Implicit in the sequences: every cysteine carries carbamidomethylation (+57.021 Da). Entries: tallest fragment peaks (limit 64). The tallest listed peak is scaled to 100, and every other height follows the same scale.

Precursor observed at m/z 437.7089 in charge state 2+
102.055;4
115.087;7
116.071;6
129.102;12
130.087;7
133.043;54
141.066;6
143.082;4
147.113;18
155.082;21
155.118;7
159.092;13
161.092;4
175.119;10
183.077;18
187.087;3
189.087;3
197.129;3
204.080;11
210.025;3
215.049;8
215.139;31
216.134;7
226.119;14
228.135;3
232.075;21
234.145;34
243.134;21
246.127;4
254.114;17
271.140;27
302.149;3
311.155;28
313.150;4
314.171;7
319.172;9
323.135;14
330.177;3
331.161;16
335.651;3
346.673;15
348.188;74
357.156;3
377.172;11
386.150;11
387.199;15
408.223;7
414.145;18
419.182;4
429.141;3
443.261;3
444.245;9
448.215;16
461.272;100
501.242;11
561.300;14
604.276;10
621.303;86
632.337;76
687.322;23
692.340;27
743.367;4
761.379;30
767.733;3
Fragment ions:
int AA-CO: 115.087
y1-H2O+: 129.102
y1-NH3+: 130.087
Imm-C(cam): 133.043
int AA: 143.082
y1+: 147.113
a2+: 155.082
b2+: 183.077
int AC-CO: 204.080
y2-H2O+: 216.134
a3+: 226.119
int IN: 228.135
int AC: 232.075
y2+: 234.145
b3+: 254.114
y5-H2O++: 302.149
y5++: 311.155
y3-H2O+: 330.177
y3-NH3+: 331.161
y6++: 346.673
y3+: 348.188
a4+: 386.150
b4+: 414.145
y4-H2O+: 443.261
y4-NH3+: 444.245
y4+: 461.272
y5-NH3+: 604.276
y5+: 621.303
y6+: 692.340
Possible identities:
1) [-17.0265]-QAACINSK (0.99)
Modified residues: cyclisation to pyroglutamate on the N-terminus
Molecular formula: C35H59N11O13S
Calculated mass: 873.4015 Da
Stretches of unproven order: Q1-A2

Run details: The sample is from Homo sapiens. The sample: strain: U2OS; material: cells; method: Q Exactive HF; fraction: F0. Cleaved with trypsin. Fragmentation was carried out by HCD.